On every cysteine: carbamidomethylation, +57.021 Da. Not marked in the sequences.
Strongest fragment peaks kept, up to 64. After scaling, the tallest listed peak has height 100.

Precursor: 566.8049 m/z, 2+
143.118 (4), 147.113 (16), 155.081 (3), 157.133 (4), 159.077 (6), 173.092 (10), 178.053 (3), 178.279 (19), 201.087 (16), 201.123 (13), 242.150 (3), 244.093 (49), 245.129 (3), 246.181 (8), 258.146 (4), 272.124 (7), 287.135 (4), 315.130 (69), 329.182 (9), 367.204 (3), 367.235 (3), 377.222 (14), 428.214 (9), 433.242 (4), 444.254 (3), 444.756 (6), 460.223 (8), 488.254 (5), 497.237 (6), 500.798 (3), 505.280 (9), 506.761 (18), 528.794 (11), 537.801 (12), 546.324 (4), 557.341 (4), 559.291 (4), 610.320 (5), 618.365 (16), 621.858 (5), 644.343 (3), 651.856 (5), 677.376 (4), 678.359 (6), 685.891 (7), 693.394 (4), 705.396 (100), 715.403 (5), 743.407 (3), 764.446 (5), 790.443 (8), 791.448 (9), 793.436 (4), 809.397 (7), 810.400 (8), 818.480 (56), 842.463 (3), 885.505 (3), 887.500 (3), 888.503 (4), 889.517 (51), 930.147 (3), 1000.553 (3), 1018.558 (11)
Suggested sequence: [Carbamyl]-AEAISLQMVK
Estimated probability: 0.90
PTMs: carbamylation on the N-terminus; Formula: C48H85N13O16S; Calculated mass: 1131.5958 Da; Precursor mass error: -0.5 ppm; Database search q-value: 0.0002; Source protein: TBC1 domain family member 15 (TBC1D15, Q8TC07); Species: Homo sapiens; Stretches of unproven order: none
Assignments:
y1 147.11
internal-EA-28 173.09
internal-EA 201.09
internal-IS 201.12
internal-LQ 242.15
b2 244.09
y2 246.18
a3 287.14
b3 315.13
internal-SLQ 329.18
y3 377.22
b4 428.21
internal-SLQM 460.22
y4-17 488.25
b5-18 497.24
y4 505.28
b6-18 610.32
y5 618.37
y6 705.40
y7 818.48
y8 889.52
y9-18 1000.55
y9 1018.56

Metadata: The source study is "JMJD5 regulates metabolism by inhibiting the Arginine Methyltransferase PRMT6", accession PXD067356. Species listed for the study: Homo sapiens and Mus musculus. Cleaved with trypsin. MS instrument: Orbitrap Fusion Lumos | fragmentation: HCD.